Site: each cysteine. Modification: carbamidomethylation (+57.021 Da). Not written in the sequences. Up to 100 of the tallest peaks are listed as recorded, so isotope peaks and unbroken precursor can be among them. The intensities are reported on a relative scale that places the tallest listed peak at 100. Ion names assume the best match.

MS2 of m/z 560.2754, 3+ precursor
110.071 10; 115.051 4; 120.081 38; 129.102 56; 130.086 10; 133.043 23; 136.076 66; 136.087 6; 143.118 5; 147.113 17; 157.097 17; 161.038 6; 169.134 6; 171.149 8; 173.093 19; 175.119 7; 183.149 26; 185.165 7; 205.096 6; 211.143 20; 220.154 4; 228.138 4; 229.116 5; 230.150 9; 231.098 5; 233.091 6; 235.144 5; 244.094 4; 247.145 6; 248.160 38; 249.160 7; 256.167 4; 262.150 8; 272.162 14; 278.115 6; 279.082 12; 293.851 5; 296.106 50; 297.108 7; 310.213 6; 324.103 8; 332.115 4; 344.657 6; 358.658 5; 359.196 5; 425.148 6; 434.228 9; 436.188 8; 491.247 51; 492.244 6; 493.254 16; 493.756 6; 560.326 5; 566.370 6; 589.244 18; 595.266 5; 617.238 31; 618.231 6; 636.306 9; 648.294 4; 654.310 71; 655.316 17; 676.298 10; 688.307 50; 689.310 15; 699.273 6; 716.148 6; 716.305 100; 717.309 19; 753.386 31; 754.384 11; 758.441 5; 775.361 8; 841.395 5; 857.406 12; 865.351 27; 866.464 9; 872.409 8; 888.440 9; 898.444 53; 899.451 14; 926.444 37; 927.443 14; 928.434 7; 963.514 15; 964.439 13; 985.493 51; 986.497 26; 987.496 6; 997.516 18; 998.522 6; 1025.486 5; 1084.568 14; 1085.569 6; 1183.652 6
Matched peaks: no assignments
Proposed sequence: no peptide assigned

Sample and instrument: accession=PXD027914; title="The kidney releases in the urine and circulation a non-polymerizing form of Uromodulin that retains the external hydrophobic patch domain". This sample is of Homo sapiens origin. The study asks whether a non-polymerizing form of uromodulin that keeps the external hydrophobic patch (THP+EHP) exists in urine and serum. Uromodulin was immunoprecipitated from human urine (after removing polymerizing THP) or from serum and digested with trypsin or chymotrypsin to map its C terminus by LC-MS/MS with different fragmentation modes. Digested with trypsin. Fragmentation mode: HCD.